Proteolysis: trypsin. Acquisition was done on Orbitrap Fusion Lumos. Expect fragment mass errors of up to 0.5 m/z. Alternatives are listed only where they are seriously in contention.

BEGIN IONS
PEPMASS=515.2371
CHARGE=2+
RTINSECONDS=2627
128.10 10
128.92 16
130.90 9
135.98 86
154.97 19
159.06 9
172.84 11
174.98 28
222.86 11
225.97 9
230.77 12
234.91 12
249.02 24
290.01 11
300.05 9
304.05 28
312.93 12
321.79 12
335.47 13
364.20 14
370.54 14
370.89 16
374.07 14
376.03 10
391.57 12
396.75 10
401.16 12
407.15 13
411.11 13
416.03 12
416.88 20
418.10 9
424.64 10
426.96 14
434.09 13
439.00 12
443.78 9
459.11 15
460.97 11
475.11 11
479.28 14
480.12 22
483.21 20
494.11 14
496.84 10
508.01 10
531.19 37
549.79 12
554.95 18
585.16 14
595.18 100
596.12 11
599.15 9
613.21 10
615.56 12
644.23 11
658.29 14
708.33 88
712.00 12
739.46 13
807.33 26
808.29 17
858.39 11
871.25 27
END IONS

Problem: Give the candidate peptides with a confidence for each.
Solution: ASYLDASM[+15.9949]R
Est. probability: 99%

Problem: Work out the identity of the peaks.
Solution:
m/z 174.98: y1
m/z 480.12: y4
m/z 595.18: y5
m/z 708.33: y6
m/z 871.25: y7
m/z 159.06: b2
m/z 130.90: a2
m/z 304.05: b3-H2O or y2-H2O
m/z 135.98: imm Y
m/z 596.12: y5 M+1